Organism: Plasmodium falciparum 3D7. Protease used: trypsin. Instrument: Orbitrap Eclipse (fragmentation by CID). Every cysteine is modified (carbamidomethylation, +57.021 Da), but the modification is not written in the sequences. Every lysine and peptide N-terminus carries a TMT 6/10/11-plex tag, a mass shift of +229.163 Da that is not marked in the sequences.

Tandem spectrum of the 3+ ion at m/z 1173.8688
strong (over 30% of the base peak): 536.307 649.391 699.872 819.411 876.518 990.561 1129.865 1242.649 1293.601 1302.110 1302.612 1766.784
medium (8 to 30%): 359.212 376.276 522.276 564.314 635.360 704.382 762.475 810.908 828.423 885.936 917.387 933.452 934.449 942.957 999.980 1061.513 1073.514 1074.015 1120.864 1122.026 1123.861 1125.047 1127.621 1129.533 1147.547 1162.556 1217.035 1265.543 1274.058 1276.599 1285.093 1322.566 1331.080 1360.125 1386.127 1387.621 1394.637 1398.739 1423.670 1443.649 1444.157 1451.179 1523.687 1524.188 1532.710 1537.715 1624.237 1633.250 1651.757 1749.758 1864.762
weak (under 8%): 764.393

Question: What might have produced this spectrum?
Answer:
1. EYIS[+79.9663]DNQTNFNNDQEGVDHNNLLCK (99%)

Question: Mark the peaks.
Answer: 359.212: b1 | 376.276: y1 | 522.276: b2 | 536.307: y2 | 564.314: y7++ | 635.360: b3 | 649.391: y3 | 699.872: y10++ | 704.382: b4-H3PO4 | 762.475: y4 | 764.393: y11++ | 819.411: b5-H3PO4 | 828.423: y12++ | 876.518: y5 | 885.936: y13++ | 917.387: b5 | 933.452: b6-H3PO4 | 934.449: y14-NH3++ | 942.957: y14++ | 990.561: y6 | 999.980: y15++ | 1061.513: b7-H3PO4 | 1073.514: y16++ | 1074.015: y16++ iso1 | 1122.026: y17-NH3++ | 1127.621: y7 | 1162.556: b8-H3PO4 | 1242.649: y8 | 1276.599: b9-H3PO4 | 1293.601: y20-NH3++ | 1302.110: y20++ | 1302.612: y20++ iso1 | 1398.739: y10 | 1423.670: b10-H3PO4 | 1443.649: b23-H3PO4++ | 1444.157: b23-H3PO4++ iso1 | 1523.687: b24-H3PO4++ | 1524.188: b24-H3PO4++ iso1 | 1537.715: b11-H3PO4 | 1651.757: b12-H3PO4 | 1766.784: b13-H3PO4 | 1864.762: b13

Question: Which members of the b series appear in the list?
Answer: b1, b2, b3, b5 and b13.

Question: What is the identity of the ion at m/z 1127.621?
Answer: The ion y7 gives the peak at m/z 1127.621; it corresponds to the last 7 residues (HNNLLCK), charge 1+.

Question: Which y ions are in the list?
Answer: y1, y2, y3, y4, y5, y6, y7, y8, y10, y11, y12, y13, y14, y15, y16 and y20.